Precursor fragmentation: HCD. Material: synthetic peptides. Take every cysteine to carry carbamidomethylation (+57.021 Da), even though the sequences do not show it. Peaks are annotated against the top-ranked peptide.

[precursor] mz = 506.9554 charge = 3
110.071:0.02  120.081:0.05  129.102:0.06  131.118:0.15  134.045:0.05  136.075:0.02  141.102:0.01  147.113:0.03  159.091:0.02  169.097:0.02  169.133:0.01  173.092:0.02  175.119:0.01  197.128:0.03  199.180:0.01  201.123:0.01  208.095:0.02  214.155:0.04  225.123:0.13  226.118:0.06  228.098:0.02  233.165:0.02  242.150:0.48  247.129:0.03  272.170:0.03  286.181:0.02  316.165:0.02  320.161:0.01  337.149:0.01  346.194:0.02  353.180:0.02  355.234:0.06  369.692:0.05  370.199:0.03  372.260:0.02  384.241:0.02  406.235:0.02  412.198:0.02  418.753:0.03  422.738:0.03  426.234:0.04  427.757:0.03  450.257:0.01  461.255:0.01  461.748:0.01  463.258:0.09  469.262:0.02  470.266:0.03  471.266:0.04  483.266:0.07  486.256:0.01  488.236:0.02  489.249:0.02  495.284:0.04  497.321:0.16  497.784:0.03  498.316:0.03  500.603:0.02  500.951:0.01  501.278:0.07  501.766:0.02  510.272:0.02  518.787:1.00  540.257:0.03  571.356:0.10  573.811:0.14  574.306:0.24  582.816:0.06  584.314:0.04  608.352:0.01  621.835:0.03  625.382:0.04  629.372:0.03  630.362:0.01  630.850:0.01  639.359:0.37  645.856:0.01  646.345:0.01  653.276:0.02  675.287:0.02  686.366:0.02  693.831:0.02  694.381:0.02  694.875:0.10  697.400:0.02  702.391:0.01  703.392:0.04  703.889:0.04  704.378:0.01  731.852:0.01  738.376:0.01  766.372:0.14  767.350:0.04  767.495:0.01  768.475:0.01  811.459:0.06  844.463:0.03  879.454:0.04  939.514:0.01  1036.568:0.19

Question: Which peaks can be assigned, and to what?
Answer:
- 175.119: y1 +R
- 272.170: y2 +P
- 497.321: y4 +PK
- 625.382: y5 +Q
- 811.459: y6 +W
- 406.235: y6 2+
- 939.514: y7 +Q
- 470.266: y7 2+
- 1036.568: y8 +P
- 518.787: y8 2+
- 582.816: y9 2+ +Q
- 639.359: y10 2+ +L
- 703.392: y11 2+ +Q
- 469.262: y11 3+
- 242.150: b2 +LQ
- 355.234: b3 +L
- 608.352: y5-NH3
- 461.748: y7-NH3 2+
- 510.272: y8-NH3 2+
- 574.306: y9-NH3 2+
- 630.850: y10-NH3 2+
- 694.875: y11-NH3 2+
- 225.123: b2-NH3
- 214.155: a2
- 500.951: precursor-H2O 3+
- 501.278: precursor-NH3 3+
- 226.118: int QP
- 412.198: int PQW
- 540.257: int QPQW
- 159.091: immonium W
- 703.889: y11 2+ isotope

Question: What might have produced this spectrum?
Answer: LQLQPQWQPKPR
ID confidence: high